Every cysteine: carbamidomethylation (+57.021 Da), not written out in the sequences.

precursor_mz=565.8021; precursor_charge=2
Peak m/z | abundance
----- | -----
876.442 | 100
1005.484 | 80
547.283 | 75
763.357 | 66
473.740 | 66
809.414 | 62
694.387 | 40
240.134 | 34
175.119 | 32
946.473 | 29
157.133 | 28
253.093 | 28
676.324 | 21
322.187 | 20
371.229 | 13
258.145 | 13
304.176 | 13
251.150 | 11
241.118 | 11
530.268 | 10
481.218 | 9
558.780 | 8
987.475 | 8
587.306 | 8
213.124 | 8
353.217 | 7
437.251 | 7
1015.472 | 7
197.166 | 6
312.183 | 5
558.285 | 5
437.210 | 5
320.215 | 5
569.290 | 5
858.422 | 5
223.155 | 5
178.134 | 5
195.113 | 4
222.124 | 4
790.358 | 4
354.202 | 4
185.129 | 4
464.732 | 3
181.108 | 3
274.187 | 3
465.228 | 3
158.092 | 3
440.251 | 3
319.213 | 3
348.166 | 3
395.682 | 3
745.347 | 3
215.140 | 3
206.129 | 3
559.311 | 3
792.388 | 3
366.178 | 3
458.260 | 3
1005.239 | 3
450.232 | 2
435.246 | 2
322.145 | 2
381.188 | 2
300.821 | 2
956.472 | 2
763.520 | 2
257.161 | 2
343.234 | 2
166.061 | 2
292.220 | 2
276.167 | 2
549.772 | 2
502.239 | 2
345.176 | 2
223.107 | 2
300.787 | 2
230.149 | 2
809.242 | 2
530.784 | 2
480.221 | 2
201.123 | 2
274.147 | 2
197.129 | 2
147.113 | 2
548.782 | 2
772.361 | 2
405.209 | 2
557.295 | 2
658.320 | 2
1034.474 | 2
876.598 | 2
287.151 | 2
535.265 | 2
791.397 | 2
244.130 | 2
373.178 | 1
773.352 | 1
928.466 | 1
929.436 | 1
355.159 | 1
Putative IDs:
  AIHDKEYVR (0.99)
PTMs: none | Intensity explained: 33% | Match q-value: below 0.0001 | Source protein: Alpha-aminoadipic semialdehyde synthase, mitochondrial (Aass, A2VCW9) | Position in protein: 66-74 | Observed mass: 1129.590 Da
Fragment annotation: 157.133 a2; 158.092 y1-NH3; 175.119 y1; 185.129 b2; 257.161 y2-NH3; 274.187 y2; 304.176 b3-H2O; 322.187 b3; 366.178 internal-IHD; 381.188 internal-HDK; 405.209 y6++; 437.210 b4; 437.251 y3; 464.732 y7-H2O++; 465.228 y7-NH3++; 473.740 y7++; 694.387 y5; 791.397 y6-H2O; 792.388 y6-NH3; 809.414 y6; 928.466 y7-H2O; 946.473 y7

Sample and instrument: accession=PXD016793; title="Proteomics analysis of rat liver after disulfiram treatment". The sample derives from Rattus norvegicus. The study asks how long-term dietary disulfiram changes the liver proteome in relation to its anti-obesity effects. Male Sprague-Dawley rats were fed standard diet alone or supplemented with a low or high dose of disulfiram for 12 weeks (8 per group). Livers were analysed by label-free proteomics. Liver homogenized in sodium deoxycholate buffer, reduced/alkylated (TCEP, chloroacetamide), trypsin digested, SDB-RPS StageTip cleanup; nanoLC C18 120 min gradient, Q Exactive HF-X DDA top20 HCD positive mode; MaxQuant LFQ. Sample conditions: strain: Sprague-Dawley; material: liver; treatment: disulfiram; dose: 100 mg/kg body weight; medium: standard diet; time: 12 weeks. Enzyme: trypsin. Dissociation method: HCD.